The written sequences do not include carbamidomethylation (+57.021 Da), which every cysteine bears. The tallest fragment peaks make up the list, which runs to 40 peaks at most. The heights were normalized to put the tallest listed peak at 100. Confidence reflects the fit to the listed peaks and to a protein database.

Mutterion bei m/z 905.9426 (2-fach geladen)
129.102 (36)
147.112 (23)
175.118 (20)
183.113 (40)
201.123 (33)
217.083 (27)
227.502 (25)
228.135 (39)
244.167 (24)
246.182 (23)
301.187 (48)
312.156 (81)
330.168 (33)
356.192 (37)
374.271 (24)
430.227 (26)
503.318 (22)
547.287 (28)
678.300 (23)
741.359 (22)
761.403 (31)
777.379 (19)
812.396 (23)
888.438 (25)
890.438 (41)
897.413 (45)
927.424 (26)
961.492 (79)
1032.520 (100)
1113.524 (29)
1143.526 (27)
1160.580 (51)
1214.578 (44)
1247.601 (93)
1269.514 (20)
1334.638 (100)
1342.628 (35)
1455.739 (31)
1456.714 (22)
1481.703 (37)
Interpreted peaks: y1 +K (147.112) | y2 +V (246.182) | y3 +K (374.271) | y4 +E (503.318) | y6 +EE (761.403) | y7 +E (890.438) | y8 +A (961.492) | y9 +A (1032.520) | y10 +Q (1160.580) | y11 +S (1247.601) | y12 +S (1334.638) | y13 +F (1481.703) | y13++ (741.359) | b2 +LS (201.123) | b3 +E (330.168) | y1-H2O (129.102) | b2-H2O (183.113) | b3-H2O (312.156) | precursor-NH3++ (897.413) | int(SE) (217.083)
Proposed sequence: LSEFSSQAAEEEEKVK [0.99]
Formula: C77H123N19O31 | Calculated mass: 1809.8632 Da | Precursor mass error: +4.1 ppm | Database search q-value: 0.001 | Protein: Myosin heavy chain 14 (MYH14, A0AAA9S4Q7) | Protein positions: 1120-1135 | Organism: Bos taurus | Residues whose order the peaks leave open: L1-S2

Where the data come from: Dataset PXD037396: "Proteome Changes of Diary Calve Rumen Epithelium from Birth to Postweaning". The sample was obtained from Bos taurus. Digestion protease: trypsin. The measurements used Q Exactive HF as the mass spectrometer and HCD for fragmentation.